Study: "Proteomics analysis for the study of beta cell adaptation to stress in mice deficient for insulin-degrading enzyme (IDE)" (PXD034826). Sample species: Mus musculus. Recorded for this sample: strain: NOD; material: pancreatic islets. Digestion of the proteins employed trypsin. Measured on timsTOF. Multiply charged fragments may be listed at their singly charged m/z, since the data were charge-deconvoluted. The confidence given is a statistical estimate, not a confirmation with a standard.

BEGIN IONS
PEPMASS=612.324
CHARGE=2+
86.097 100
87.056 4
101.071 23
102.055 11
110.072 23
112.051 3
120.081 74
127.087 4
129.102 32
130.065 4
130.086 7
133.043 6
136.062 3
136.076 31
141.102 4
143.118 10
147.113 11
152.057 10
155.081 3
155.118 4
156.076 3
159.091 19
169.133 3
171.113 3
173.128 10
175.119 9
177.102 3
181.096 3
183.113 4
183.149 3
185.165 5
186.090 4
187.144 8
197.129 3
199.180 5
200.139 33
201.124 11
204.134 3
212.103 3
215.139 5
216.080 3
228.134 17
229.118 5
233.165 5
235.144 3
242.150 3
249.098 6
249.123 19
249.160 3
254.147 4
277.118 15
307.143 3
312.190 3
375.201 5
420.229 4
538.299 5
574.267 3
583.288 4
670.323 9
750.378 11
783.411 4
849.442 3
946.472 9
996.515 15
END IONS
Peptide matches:
1. [Carbamidomethyl]-AVFVPDIYSR | 55%
2. anything else | 45%
Neutral mass: 1222.633 Da
Marked peaks:
86.097 → imm. L/I
101.071 → a1
120.081 → imm. F
136.076 → imm. Y
169.133 → int VP-CO
175.119 → y1
197.129 → int VP
200.139 → a2
201.124 → int DI-CO
228.134 → b2
229.118 → int DI
375.201 → b3
538.299 → y4
750.378 → y6
849.442 → y7
996.515 → y8